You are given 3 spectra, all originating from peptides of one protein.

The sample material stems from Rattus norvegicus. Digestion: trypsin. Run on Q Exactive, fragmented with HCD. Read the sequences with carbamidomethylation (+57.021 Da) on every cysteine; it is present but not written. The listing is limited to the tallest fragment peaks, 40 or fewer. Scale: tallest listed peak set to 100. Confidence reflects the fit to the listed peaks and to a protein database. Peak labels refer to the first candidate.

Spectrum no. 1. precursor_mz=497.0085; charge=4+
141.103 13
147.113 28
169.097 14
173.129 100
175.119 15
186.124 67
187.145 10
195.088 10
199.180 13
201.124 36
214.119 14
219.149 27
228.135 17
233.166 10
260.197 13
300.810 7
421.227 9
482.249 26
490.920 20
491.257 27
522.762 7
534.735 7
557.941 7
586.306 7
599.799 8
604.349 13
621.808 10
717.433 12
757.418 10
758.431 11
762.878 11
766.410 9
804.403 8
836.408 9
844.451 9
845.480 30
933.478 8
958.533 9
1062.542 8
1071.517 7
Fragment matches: y1 147.113, y2 260.197, y5 604.349, y6 717.433, y15(2+) 762.878, y16(2+) 836.408, y16(3+) 557.941, b2 201.124, a2 173.129, GH internal 195.088
Peptide: ISIFGHSM(ox)GGHGALICALK
Probability correct: 0.99

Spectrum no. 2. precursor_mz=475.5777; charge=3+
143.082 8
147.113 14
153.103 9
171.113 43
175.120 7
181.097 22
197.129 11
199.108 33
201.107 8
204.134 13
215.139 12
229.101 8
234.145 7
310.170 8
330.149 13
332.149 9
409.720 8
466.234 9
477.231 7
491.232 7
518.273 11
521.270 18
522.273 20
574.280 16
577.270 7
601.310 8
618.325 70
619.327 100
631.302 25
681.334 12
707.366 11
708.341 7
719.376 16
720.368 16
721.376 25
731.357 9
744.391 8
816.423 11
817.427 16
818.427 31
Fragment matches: y1 147.113, y2 234.145, y4 477.231, y5 574.280, y6 631.302, y7 744.391, b5 518.273, b6 681.334, b9-NH3(2+) 466.234
Peptide: KAFNGYLGPDQSK
Probability correct: 0.99
Likely also present: MPTPPNYK (2+, m/z 474.24): b2 229.101, b3 330.149, y4 521.270, y5 618.325, y6 719.376, y7 816.423

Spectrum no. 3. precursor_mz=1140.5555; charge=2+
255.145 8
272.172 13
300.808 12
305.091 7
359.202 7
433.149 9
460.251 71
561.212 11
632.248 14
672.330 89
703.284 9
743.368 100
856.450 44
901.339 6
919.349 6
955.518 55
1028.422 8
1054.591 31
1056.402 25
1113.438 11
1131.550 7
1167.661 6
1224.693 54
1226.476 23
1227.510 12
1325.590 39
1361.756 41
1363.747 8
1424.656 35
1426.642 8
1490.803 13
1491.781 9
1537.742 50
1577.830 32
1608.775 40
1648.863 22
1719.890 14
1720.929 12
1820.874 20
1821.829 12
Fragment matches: y2 272.172, y3 359.202, y4 460.251, y6 672.330, y7 743.368, y8 856.450, y9 955.518, y10 1054.591, y11 1167.661, y12 1224.693, y13 1361.756, y14 1490.803, y15 1577.830, y16 1648.863, y17 1719.890, b3 305.091, b4 433.149, b5 561.212, b6 632.248, b7 703.284, b9 919.349, b10 1056.402, b11 1113.438, b13 1325.590, b14 1424.656, b15 1537.742, b16 1608.775, b18 1820.874, y2-NH3 255.145, b9-H2O 901.339, a10 1028.422, prec-H2O(2+) 1131.550
Peptide: SGCQQAASEHGLVVIAPDTSPR
Probability correct: 0.99

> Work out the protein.
S-formylglutathione hydrolase (Esd, B0BNE5).

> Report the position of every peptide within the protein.
SGCQQAASEHGLVVIAPDTSPR (65-86), ISIFGHSMGGHGALICALK (143-161), KAFNGYLGPDQSK (186-198).

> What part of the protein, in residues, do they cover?
They cover 19% of the protein, 54 of its 282 residues.